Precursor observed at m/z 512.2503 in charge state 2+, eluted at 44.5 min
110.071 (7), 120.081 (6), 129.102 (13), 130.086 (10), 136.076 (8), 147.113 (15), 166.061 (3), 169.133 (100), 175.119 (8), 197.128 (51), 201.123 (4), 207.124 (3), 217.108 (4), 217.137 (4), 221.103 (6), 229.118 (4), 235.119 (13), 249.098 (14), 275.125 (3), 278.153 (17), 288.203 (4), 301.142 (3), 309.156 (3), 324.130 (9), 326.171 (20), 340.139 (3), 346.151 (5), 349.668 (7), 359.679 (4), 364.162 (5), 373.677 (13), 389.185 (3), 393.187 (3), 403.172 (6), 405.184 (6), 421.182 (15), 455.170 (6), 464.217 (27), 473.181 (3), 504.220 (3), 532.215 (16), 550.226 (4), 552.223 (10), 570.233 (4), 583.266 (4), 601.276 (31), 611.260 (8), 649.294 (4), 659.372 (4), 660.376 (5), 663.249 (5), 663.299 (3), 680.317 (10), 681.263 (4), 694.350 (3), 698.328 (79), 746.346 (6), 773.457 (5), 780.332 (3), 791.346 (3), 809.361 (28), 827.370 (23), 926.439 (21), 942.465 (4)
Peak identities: H immonium (110.071) | y1-H2O (129.102) | y1-NH3 (130.086) | y1 (147.113) | a2 (169.133) | b2 (197.128) | internal VE-CO (201.123) | internal PH-CO (207.124) | internal VE (229.118) | internal PH (235.119) | y2 (278.153) | y5++ (301.142) | b6++ (309.156) | internal HGE (324.130) | b3 (326.171) | internal EPH-H2O (346.151) | y6++ (349.668) | internal EPH (364.162) | b7++ (373.677) | y3-H2O (389.185) | y7-H2O++ (405.184) | internal EPHG (421.182) | internal HGEM (455.170) | y4 (464.217) | internal PHGEM (552.223) | y5-H2O (583.266) | y5 (601.276) | y6-H2O (680.317) | y6 (698.328) | b7 (746.346) | y7-H2O (809.361) | y7 (827.370) | y8 (926.439)
First choice: PVEPHGEMK
Reliability: confident
Chemical formula: C44H70N12O14S | Precursor mass error: +0.5 ppm | Bonds covered: 8 of 8 | Protein: Transcription intermediary factor 1-beta (TRIM28, Q13263) | Species: Homo sapiens

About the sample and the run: Sample from Homo sapiens. Conditions of this sample: clinical group: histologically normal; time: adult; material: B cells; extract: basic reversed-phase peptide fractionation; method: basic reversed-phase fractionation, LTQ Orbitrap Elite; fraction: 01. Tandem mass spectra were obtained by HCD.